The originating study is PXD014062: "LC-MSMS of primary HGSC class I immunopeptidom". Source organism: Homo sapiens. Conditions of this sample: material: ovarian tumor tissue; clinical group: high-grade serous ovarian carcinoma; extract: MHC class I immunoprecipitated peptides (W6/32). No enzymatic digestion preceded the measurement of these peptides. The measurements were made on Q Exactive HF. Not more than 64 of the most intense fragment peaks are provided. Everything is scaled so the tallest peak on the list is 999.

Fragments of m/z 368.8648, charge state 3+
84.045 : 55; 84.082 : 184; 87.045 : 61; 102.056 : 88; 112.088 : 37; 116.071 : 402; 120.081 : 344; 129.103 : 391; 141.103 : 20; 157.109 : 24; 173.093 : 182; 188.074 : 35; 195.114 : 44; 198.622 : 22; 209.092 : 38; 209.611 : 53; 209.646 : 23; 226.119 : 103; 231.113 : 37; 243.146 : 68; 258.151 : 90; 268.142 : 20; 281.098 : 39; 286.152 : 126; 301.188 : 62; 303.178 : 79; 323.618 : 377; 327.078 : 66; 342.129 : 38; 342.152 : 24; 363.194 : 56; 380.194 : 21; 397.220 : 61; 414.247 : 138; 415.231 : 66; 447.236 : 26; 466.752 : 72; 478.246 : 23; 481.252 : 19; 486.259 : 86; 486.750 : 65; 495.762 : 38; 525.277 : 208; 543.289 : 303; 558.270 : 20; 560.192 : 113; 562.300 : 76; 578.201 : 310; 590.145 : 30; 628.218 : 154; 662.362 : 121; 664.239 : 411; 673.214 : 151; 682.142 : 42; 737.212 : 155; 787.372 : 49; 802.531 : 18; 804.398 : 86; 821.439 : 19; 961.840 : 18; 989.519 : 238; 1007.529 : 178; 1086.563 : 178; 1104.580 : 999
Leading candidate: REKEFNKGP
Reliability: 0.99
Molecular formula: C48H77N15O15 | Calculated mass: 1103.5724 Da | Matched intensity: 53% | Bonds covered: 7 of 8 | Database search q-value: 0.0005 | Stretches of unproven order: R1-E2
Peak annotations:
84.045 : 55 = Imm-E-H2O; 84.082 : 184 = Imm-K-NH3; 87.045 : 61 = ?; 102.056 : 88 = Imm-E; 112.088 : 37 = Imm-R-NH3; 116.071 : 402 = y1; 120.081 : 344 = Imm-F; 129.103 : 391 = ?; 141.103 : 20 = ?; 157.109 : 24 = ?; 173.093 : 182 = y2; 188.074 : 35 = ?; 195.114 : 44 = ?; 198.622 : 22 = b3-H2O²⁺; 209.092 : 38 = ?; 209.611 : 53 = ?; 209.646 : 23 = ?; 226.119 : 103 = ?; 231.113 : 37 = ?; 243.146 : 68 = ?; 258.151 : 90 = ?; 268.142 : 20 = b2-H2O; 281.098 : 39 = ?; 286.152 : 126 = b2; 301.188 : 62 = y3; 303.178 : 79 = ?; 323.618 : 377 = ?; 327.078 : 66 = ?; 342.129 : 38 = ?; 342.152 : 24 = ?; 363.194 : 56 = precursor-NH3³⁺; 380.194 : 21 = ?; 397.220 : 61 = b3-NH3; 414.247 : 138 = b3; 415.231 : 66 = y4; 447.236 : 26 = internal-FNKG; 466.752 : 72 = b7²⁺; 478.246 : 23 = ?; 481.252 : 19 = ?; 486.259 : 86 = b8-H2O²⁺; 486.750 : 65 = b8-NH3²⁺; 495.762 : 38 = ?; 525.277 : 208 = b4-H2O; 543.289 : 303 = b4; 558.270 : 20 = ?; 560.192 : 113 = ?; 562.300 : 76 = y5; 578.201 : 310 = ?; 590.145 : 30 = ?; 628.218 : 154 = ?; 662.362 : 121 = ?; 664.239 : 411 = ?; 673.214 : 151 = ?; 682.142 : 42 = ?; 737.212 : 155 = ?; 787.372 : 49 = b6-NH3; 802.531 : 18 = ?; 804.398 : 86 = b6; 821.439 : 19 = ?; 961.840 : 18 = ?; 989.519 : 238 = b8; 1007.529 : 178 = ?; 1086.563 : 178 = ?; 1104.580 : 999 = precursor